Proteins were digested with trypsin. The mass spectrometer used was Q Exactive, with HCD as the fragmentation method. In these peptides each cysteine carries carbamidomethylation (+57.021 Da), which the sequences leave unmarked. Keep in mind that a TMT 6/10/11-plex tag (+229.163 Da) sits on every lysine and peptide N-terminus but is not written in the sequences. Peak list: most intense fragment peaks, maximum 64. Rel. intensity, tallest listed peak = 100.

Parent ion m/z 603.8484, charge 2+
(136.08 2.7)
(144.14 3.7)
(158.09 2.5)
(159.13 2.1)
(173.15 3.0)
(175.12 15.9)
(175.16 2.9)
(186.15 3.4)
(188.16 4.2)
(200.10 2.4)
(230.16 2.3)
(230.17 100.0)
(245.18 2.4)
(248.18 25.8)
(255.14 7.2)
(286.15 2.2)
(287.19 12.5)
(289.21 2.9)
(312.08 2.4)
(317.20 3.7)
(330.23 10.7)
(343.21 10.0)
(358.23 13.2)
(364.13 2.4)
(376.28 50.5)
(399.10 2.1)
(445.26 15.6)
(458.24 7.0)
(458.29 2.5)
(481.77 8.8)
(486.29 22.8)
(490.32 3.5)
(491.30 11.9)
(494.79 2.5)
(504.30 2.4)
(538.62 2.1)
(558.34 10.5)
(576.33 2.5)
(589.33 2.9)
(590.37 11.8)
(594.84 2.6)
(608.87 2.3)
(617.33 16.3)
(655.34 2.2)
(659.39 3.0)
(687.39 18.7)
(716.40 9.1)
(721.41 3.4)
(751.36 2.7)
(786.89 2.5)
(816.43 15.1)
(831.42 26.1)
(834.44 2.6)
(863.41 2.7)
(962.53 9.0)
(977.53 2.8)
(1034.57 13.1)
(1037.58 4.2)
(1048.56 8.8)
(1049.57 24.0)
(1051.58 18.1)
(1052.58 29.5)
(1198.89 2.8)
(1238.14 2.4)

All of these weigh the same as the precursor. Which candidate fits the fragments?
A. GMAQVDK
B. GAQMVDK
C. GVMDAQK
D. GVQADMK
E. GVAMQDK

The answer is B. Series b and y, matched ions: 7 for A, 10 for B, 3 for C, 3 for D and 5 for E.

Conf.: near certain, 99%
Ions assigned:
376.28,y(1) +K
491.30,y(2) +D
590.37,y(3) +V
721.41,y(4) +M
287.19,b(1) +G
358.23,b(2) +A
486.29,b(3) +Q
617.33,b(4) +M
716.40,b(5) +V
831.42,b(6) +D
330.23,a(2)
458.29,a(3)
589.33,a(4)
594.84,prec-H2O^2+
230.17,intact tag